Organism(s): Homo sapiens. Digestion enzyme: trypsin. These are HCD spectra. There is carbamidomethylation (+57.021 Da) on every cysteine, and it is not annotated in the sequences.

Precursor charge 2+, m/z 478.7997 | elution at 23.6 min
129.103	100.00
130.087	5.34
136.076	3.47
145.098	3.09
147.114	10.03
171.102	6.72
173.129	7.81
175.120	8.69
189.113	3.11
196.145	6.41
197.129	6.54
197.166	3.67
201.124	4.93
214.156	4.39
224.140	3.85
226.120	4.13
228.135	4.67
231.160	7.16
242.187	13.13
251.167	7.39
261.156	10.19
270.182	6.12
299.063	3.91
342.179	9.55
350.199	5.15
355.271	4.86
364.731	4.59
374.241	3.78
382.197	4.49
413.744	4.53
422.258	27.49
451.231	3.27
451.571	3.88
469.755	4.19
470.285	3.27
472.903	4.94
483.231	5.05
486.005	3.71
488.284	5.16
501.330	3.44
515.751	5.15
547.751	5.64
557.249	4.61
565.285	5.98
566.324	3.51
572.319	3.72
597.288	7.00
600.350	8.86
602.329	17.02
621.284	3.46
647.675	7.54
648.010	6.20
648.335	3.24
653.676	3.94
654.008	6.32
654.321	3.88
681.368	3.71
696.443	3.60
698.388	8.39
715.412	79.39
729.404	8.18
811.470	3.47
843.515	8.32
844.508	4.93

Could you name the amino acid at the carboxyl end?
The residue is lysine (K).

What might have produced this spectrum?
LKLNNLNK
Confidence: firm, 99%

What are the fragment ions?
y1-18 at 129.103, y1-17 at 130.087, y1 at 147.114, b2 at 242.187, y2 at 261.156, internal LNN at 342.179, b3 at 355.271, y3 at 374.241, y7-17^2 at 413.744, y7^2 at 422.258, prec-17^2 at 470.285, y4 at 488.284, y5 at 602.329, b6 at 696.443, y6-17 at 698.388, y6 at 715.412, y7 at 843.515

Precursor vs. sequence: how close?
That is an error of +3.5 ppm, since the calculated m/z is 478.7980.

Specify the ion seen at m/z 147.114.
m/z 147.114 is assigned as y1, that is, the last residue (K), charge 1+.

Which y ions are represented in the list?
y1, y2, y3, y4, y5, y6 and y7.

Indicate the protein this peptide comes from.
Shugoshin 2 (SGO2, Q562F6), residues 98 to 105.